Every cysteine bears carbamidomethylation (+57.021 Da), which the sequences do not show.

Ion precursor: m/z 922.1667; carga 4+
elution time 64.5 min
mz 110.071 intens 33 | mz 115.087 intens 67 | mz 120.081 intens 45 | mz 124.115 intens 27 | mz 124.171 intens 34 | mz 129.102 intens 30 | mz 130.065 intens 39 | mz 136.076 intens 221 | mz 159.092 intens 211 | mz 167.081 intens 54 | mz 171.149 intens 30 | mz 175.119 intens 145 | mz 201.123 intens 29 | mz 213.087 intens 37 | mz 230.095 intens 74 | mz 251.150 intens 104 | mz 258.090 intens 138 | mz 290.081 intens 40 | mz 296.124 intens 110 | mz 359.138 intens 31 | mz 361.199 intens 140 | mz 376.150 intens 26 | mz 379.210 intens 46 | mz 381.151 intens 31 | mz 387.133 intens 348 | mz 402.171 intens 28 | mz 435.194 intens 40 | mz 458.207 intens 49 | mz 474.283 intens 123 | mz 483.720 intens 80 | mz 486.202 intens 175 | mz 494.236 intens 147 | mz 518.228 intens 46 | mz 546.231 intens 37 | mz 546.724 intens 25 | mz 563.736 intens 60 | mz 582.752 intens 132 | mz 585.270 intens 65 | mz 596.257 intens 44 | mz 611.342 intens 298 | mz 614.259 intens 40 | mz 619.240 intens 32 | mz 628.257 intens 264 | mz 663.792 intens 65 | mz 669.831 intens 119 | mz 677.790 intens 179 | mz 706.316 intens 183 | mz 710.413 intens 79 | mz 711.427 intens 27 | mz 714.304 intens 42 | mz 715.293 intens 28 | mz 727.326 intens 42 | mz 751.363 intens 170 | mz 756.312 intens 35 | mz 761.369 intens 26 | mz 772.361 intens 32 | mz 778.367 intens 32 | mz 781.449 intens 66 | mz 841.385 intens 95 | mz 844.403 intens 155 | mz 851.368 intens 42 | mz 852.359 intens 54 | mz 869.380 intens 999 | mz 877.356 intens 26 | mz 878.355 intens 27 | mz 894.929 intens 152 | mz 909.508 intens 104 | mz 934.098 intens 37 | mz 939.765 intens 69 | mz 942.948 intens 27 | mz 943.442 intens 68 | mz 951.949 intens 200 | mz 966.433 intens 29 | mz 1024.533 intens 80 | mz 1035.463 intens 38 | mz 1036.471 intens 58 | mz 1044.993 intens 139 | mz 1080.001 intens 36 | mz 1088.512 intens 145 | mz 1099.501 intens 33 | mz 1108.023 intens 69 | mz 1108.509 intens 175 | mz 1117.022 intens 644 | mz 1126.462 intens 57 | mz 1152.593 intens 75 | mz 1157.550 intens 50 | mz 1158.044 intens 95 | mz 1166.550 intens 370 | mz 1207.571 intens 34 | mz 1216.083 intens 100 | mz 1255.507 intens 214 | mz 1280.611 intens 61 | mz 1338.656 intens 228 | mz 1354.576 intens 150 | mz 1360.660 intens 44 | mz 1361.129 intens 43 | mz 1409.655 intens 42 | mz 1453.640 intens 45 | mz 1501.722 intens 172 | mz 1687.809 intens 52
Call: LHQDPDYPCEVVGSWNTWYGEQDQAVHLWR
Probability correct: 99%
PTMs: only the fixed ones
Molecular formula: C166H229N45O50S
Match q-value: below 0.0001
Precursor neutral mass: 3684.638 Da
Residues the ladder does not order: L1-H2, P5-D6, G20-E21
Peak identities: {"b7": 869.380, "y18^2": 1117.022, "y19^2": 1166.550, "PCE internal": 387.133, "y4": 611.342, "b10^2": 628.257, "y11": 1338.656, "Imm-Y": 136.076, "b10": 1255.507, "Imm-W": 159.092, "y15^2": 951.949, "b6": 706.316, "b11^2": 677.790, "y18-NH3^2": 1108.509, "PCEV internal": 486.202, "y12": 1501.722, "y12^2": 751.363, "y13^2": 844.403, "y14^2": 894.929, "b11": 1354.576, "b4": 494.236, "y1": 175.119, "y17^2": 1088.512, "y2": 361.199, "y16^2": 1044.993, "PC internal": 258.090, "y3": 474.283, "y11^2": 669.831, "y7": 909.508, "b2": 251.150, "y20^2": 1216.083, "y19-NH3^2": 1158.044, "a7": 841.385, "y8": 1024.533, "b8^2": 483.720, "y5": 710.413, "y9": 1152.593, "PC-CO internal": 230.095, "y23^3": 939.765, "y15-NH3^2": 943.442, "y6": 781.449, "PCEVV internal": 585.270, "y21^2": 1280.611, "b9^2": 563.736, "y16-NH3^2": 1036.471, "b9": 1126.462, "b7-NH3": 852.359, "y13": 1687.809, "y19-H2O^2": 1157.550, "b3": 379.210, "b12": 1453.640, "b7-H2O": 851.368, "b12^2": 727.326, "b7^2": 435.194, "CE internal": 290.081, "DP internal": 213.087, "y17-NH3^2": 1080.001, "y20-NH3^2": 1207.571, "Imm-H": 110.071, "HQD internal": 381.151, "b8": 966.433, "y15-H2O^2": 942.948, "PDY internal": 376.150}

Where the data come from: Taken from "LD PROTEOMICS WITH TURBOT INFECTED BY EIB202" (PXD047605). Organism of origin: Scophthalmus maximus. Experimental condition: material: liver lipid droplets; time: 48 hours post-injection; treatment: PBS injection (control). Proteins were cut into peptides with trypsin. Measured on Q Exactive HF (HCD).